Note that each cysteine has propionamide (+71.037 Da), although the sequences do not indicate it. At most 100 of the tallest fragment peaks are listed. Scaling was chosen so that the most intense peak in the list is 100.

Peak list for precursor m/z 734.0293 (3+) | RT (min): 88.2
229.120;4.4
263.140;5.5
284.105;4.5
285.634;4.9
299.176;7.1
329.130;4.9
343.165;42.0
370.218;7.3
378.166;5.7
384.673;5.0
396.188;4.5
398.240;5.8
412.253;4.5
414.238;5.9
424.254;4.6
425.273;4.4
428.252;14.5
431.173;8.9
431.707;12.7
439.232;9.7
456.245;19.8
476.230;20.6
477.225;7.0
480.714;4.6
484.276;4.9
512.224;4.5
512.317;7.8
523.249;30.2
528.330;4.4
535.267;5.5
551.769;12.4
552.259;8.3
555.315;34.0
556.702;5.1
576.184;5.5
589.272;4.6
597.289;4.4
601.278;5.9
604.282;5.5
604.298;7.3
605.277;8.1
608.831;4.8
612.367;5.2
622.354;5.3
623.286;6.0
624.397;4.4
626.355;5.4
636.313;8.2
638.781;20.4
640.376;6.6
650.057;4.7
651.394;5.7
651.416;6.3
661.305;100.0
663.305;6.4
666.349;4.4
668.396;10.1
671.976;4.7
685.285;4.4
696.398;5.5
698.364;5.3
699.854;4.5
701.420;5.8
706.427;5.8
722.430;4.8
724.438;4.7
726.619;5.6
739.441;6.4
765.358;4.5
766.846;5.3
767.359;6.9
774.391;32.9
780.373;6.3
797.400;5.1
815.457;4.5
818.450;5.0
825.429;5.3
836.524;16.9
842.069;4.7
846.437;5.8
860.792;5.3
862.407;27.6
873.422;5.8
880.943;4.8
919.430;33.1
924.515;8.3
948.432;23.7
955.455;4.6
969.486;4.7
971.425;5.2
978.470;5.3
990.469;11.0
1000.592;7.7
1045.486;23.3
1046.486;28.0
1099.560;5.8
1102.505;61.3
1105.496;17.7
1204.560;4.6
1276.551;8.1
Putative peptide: DLGGIVLANACGPCIGQWDR
Confidence: secure, 99%
Competing matches: nothing close
Modifications: only the fixed ones | Mass error: +4.3 ppm | Matched intensity: 51% | Bonds covered: 14 of 19 | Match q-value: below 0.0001 | From protein: Aconitate hydratase, mitochondrial (ACO2, Q99798) | Order taken from the database: D1-L2, N9-A10, W18-R20
Fragment annotation:
229.120  b2
329.130  int. CGP
343.165  b4
398.240  int. VLAN
428.252  a5
431.173  int. ANAC
456.245  b5
476.230  y3
523.249  y8++
551.769  y9++
555.315  b6
604.282  y4
638.781  y10++
661.305  y5
668.396  b7
739.441  b8
766.846  y13++
774.391  y6
924.515  b10
948.432  y7
1045.486  y8
1046.486  y8 isotope
1102.505  y9
1276.551  y10

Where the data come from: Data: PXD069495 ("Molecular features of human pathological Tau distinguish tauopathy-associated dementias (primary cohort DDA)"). The biological material was derived from Homo sapiens. Recorded for this sample: material: cerebral cortex; clinical group: Alzheimer disease; extract: sarkosyl-insoluble fraction. The peptides result from digestion with trypsin. Mass spectrometer: timsTOF Pro.